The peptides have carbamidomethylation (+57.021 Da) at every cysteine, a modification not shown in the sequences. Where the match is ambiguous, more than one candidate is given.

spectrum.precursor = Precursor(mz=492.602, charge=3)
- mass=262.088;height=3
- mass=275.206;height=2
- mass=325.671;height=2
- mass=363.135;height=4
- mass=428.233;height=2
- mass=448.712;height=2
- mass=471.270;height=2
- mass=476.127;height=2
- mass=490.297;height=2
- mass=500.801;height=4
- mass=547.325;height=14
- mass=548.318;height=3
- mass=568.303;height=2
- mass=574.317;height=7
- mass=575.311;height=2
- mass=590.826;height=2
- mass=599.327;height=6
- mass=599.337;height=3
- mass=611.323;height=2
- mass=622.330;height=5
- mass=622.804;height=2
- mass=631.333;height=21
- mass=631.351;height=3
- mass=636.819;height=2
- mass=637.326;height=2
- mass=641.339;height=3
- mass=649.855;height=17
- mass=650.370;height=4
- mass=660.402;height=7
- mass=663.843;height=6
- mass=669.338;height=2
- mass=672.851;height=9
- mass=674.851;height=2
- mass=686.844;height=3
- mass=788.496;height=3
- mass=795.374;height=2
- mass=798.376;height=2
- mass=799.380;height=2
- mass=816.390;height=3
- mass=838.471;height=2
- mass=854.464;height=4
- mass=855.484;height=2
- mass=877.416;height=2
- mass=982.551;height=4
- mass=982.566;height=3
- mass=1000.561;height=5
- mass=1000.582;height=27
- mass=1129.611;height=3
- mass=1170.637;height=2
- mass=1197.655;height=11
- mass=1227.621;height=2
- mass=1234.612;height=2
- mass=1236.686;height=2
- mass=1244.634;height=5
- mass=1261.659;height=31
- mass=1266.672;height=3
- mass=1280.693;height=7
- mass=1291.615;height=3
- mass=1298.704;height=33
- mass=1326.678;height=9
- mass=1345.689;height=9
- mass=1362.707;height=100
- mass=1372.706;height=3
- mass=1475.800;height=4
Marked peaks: y2 = 275.206, y4 = 490.297, y5 = 547.325, y6 = 660.402, y7 = 788.496, y9 = 1000.582, y9^2+ = 500.801, y10^2+ = 574.317, y11 = 1261.659, y11^2+ = 631.333, y12 = 1362.707, b7 = 816.390, y9-H2O = 982.566, y10-H2O = 1129.611, y11-CH4SO = 1197.655, y11-NH3 = 1244.634, y11-CH4SO^2+ = 599.337, y11-H2O^2+ = 622.330, y12-CH4SO = 1298.704, y12-NH3 = 1345.689, y12-H2O^2+ = 672.851, b7-H2O = 798.376, b7-NH3 = 799.380, parent-CH4SO^3+ = 471.270, parent = 1475.800, int. NM(ox) = 262.088, int. TNM(ox) = 363.135
Rank 1: ITNM(ox)PN(deam)KLGTNKK
ID confidence: high, 95%
Modifications: oxidation on M4 and deamidation on N6
Chemical formula: C62H110N18O21S
Explained intensity: 71%
Cleavages seen: 9 of 12
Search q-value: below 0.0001
Observed mass: 1474.784 Da
Residues the ladder does not order: P5-N6, T10-N11

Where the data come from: Source species: Chryseobacterium nematophagum. The sample: material: culture supernatant (secreted proteins); genotype: wild type; time: overnight culture; extract: TCA precipitation. The proteins underwent trypsin digestion. Instrument for these spectra: timsTOF HT.